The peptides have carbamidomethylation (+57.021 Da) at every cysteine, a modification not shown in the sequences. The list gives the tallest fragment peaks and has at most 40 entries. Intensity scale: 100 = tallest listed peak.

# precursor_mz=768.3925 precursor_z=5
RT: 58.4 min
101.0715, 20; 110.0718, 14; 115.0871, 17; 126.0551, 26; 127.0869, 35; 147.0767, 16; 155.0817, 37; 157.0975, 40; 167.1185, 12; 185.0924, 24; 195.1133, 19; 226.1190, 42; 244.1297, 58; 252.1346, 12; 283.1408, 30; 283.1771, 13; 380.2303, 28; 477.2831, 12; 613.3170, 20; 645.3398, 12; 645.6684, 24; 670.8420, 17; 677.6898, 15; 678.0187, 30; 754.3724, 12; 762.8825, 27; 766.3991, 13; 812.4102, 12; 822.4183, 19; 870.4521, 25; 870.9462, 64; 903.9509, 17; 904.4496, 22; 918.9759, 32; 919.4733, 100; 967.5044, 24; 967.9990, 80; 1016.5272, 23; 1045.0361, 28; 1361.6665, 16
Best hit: SPPGKPQGPPPQGGNQPQGPPPPPGKPQ[+0.9840]GPPQQGGNRPQ
Certainty: speculative, 30%
Could also be: SPPGKPQGPPPQGGNQPQGPPPPPGKPQGPPQQ[+0.9840]GGNRPQ, speculative, 20%; SPPGKPQGPPPQGGNQPQGPPPPPGKPQGPPQ[+0.9840]QGGNRPQ, speculative, 20%; SPPGKPQGPPPQGGNQPQGPPPPPGKPQGPPQQGGN[+0.9840]RPQ, speculative, 20%
Source protein: Basic salivary proline-rich protein 1 (PRB1, P04280); Location: 214-252; Organism: Homo sapiens
Annotated peaks for the leading candidate: 101.07 Imm-Q, 127.09 int. PG-CO, 147.08 y1+, 155.08 int. PG, 157.10 a2+, 167.12 int. PP-CO, 185.09 b2+, 195.11 int. PP, 226.12 y2-H2O+, 244.13 y2+, 252.13 int. PPG, 283.14 int. PQG, 283.18 int. PGK, 380.23 int. PPGK, 477.28 int. PPGKP, 613.32 b13++, 645.67 y19+++, 678.02 y20+++, 754.37 b16-NH3++, 762.88 b16++, 822.42 y16++, 870.95 y17++, 903.95 b19++, 904.45 b19++ 13C, 919.47 y18++, 968.00 y19++, 1016.53 y20++, 1045.04 y21++, 1361.67 y13+

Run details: The sample originates from Homo sapiens. Conditions of this sample: material: stimulated saliva; extract: LysC and trypsin digest; method: nano-LC C18 reversed phase, Q Exactive HF, top12 DDA HCD. Ion dissociation was performed by HCD.